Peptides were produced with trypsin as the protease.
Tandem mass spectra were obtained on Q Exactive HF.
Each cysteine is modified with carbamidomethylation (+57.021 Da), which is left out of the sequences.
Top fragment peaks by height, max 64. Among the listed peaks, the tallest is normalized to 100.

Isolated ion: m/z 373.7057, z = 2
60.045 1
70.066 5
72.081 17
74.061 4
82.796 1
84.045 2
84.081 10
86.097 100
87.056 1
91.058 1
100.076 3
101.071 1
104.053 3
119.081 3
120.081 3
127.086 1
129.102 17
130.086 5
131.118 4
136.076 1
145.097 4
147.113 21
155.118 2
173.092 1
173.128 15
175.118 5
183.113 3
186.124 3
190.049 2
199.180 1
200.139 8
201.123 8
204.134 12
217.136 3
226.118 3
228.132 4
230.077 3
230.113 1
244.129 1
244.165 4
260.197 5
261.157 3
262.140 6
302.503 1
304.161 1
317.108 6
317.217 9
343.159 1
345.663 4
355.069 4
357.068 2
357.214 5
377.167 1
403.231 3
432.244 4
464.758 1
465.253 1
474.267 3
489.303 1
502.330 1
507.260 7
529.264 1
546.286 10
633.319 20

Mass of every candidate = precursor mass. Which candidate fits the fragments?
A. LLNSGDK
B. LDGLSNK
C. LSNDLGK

Answer C: LSNDLGK. The number of matched b and y ions is 3 for A, 3 for B and 7 for C.

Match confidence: firm, 99%
Fragment assignments: Imm-S 60.05 | Imm-K-NH3 84.08 | Imm-L/I 86.10 | Imm-N 87.06 | y1-H2O 129.10 | y1-NH3 130.09 | y1 147.11 | a2 173.13 | b2-H2O 183.11 | y2-H2O 186.12 | b2 201.12 | y2 204.13 | internal ND 230.08 | internal SND 317.11 | y3 317.22 | internal NDL 343.16 | y4 432.24 | y5-NH3 529.26 | y5 546.29 | y6 633.32